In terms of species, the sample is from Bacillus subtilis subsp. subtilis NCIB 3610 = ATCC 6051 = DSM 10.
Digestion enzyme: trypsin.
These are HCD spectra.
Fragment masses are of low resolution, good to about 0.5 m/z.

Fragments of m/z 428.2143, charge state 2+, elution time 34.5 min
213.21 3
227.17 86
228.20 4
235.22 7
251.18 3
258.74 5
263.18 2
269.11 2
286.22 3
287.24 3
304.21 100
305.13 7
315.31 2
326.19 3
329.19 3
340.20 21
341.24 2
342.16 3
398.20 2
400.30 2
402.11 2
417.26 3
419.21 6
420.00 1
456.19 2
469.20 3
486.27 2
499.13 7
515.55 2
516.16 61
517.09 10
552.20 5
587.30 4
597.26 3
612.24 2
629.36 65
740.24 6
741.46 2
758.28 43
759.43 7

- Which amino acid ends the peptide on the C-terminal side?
  The residue is arginine (R).

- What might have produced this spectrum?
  {"PELPDER": 0.99}

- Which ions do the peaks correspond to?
  304.21: y(2), 227.17: b(2), 629.36: y(5), 516.16: y(4), 758.28: y(6), 340.20: b(3), 517.09: y(4) 13C, 759.43: y(6) 13C, 258.74: y(4)²⁺, 552.20: b(5), 287.24: y(2)-NH3, 286.22: y(2)-H2O, 402.11: y(3)-NH3, 612.24: y(5)-NH3

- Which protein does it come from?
  Mycosubtilin synthase subunit B (mycB, Q9R9J0), residues 4419 to 4425 (not unique: other genes encoding it, 1).